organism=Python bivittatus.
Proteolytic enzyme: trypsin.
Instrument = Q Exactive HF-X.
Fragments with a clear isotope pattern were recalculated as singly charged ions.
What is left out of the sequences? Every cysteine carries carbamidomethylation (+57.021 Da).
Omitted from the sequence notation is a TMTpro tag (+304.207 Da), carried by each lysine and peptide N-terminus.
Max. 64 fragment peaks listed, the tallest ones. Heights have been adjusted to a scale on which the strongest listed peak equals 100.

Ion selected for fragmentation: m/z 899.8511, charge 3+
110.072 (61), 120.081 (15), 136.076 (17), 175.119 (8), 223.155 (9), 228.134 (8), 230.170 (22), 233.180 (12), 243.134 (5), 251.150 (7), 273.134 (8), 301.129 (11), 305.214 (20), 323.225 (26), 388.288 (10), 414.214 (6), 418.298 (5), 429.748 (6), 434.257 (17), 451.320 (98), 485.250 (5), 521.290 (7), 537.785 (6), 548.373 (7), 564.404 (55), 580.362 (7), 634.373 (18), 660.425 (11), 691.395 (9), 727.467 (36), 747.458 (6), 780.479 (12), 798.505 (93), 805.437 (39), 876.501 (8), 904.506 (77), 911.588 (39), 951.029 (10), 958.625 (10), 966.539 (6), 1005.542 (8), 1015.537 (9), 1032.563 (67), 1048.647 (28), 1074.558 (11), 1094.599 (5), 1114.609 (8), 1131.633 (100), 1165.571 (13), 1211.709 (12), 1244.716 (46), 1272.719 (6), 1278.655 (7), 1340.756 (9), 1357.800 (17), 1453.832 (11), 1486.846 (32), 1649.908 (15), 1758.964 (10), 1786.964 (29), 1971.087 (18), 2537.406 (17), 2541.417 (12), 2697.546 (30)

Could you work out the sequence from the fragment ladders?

Neutral mass 2696.531 Da (precursor m/z 899.8511, 3+).

y ladder as read from the C-terminus, with water plus a proton (19.018) as the base:
y1 451.320: +432.302 = K(+304.21)
y2 564.404: +113.084 = L/I
y3 727.467: +163.063 = Y
y4 798.505: +71.038 = A
y5 911.588: +113.083 = L/I
y6 1048.647: +137.059 = H
y7 1211.709: +163.062 = Y
y8 1340.756: +129.047 = E
y9 1453.832: +113.076 = L/I
From the final y ion to the full peptide (MH+): 1243.71 = a gap, not read here

Series: b; read from: N-terminus; start: a proton (1.007):
b1 434.257: +433.250 = E with the terminal +304.21
b2 521.290: +87.033 = S
b3 634.373: +113.083 = L/I
b4 691.395: +57.022 = G
b5 805.437: +114.042 = N
b6 904.506: +99.069 = V
b7 1032.563: +128.057 = Q
b8 1131.633: +99.070 = V
b9 1244.716: +113.083 = L/I
b10 1357.800: +113.084 = L/I
b11 1486.846: +129.046 = E
b12 1649.908: +163.062 = Y
b13 1786.964: +137.056 = H
b15 1971.087: +184.123 = maybe A + L/I; order not shown
Delta (MH+ - H2O - last b): 708.44 = a gap, not read here

With a calculated mass of 2696.540 Da, ESIGNVQVLLEYHIAYLK is the matched peptide. The steps do not tell L from I, so the letters chosen there are not shown by the ladders.

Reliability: confident, 99%
Identified fragments: H immonium at 110.072, Y immonium at 136.076, internal HI-28 at 223.155, internal VQ at 228.134, internal LE at 243.134, internal HI at 251.150, internal YH-28 at 273.134, internal YH at 301.129, cleaved tag at 305.214, internal YHI at 414.214, b1 at 434.257, y1 at 451.320, internal YHIA at 485.250, b2 at 521.290, y2 at 564.404, b3 at 634.373, b4 at 691.395, y3 at 727.467, y4 at 798.505, b5 at 805.437, a6 at 876.501, b6 at 904.506, y5 at 911.588, b7-17 at 1015.537, b7 at 1032.563, y6 at 1048.647, b8-17 at 1114.609, b8 at 1131.633, y7 at 1211.709, b9 at 1244.716, y8 at 1340.756, b10 at 1357.800, y9 at 1453.832, b11 at 1486.846, b12 at 1649.908, a13 at 1758.964, b13 at 1786.964, b15 at 1971.087, prec at 2697.546